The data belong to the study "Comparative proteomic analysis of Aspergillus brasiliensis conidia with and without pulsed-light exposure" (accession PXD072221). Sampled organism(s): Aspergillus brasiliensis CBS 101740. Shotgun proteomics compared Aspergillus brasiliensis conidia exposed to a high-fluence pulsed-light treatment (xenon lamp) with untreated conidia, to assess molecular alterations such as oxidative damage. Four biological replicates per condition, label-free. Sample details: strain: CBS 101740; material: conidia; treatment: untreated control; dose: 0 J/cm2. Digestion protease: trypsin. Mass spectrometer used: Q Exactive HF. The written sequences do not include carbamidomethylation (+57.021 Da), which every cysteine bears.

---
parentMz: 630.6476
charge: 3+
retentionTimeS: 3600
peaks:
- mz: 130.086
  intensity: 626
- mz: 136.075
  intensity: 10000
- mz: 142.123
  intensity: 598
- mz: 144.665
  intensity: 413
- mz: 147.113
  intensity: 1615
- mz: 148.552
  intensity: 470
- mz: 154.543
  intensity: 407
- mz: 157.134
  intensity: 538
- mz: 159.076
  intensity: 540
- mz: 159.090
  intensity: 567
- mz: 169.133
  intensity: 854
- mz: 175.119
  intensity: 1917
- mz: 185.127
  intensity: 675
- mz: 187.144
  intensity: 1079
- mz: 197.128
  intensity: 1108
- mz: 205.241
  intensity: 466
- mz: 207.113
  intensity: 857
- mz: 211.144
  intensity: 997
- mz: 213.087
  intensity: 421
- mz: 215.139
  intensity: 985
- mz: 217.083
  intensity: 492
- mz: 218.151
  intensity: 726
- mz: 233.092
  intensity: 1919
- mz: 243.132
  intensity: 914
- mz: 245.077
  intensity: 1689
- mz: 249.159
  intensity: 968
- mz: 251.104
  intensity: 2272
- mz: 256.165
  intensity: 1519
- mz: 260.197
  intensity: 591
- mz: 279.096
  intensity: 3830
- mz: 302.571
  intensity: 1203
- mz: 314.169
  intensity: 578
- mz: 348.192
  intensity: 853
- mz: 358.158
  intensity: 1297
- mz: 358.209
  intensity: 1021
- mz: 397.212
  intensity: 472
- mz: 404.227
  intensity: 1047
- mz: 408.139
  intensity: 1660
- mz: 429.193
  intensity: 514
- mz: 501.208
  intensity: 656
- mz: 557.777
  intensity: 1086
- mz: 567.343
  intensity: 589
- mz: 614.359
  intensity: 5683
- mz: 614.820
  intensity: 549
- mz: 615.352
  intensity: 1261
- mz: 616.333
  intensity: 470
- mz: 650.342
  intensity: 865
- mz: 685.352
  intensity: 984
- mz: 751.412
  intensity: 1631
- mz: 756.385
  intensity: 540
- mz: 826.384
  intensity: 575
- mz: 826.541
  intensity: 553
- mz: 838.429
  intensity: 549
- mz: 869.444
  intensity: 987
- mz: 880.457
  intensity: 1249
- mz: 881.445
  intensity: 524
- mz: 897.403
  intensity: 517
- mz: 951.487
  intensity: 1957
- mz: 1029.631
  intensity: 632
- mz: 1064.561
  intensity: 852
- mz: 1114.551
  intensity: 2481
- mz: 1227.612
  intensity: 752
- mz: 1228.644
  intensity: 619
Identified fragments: y1-NH3 at 130.086, immonium Y at 136.075, y1 at 147.113, int LA-CO at 157.134, int LA at 185.127, int PD at 213.087, int EL-CO at 215.139, int DE-CO at 217.083, y2 at 218.151, int EL at 243.132, int DE at 245.077, a2 at 251.104, int LAA at 256.165, b2 at 279.096, int ELA at 314.169, int ALY at 348.192, int DEL at 358.158, b3 at 408.139, int YAEH at 501.208, y10++ at 557.777, y6 at 614.359, y13++ at 685.352, y7 at 751.412, y8 at 880.457, y9 at 951.487, y10 at 1114.551, y11 at 1227.612
Putative peptide: YDELAALYAEHPDLAAK (99%)
Modifications: none
Elemental formula: C86H128N20O28
Error: +0.1 ppm
Matched intensity: 63%
Backbone bonds with an ion: 11 of 16
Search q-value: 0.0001
Source protein: Protein disulfide-isomerase (ASPBRDRAFT_191653, A0A1L9UUR7)
Location: 399-415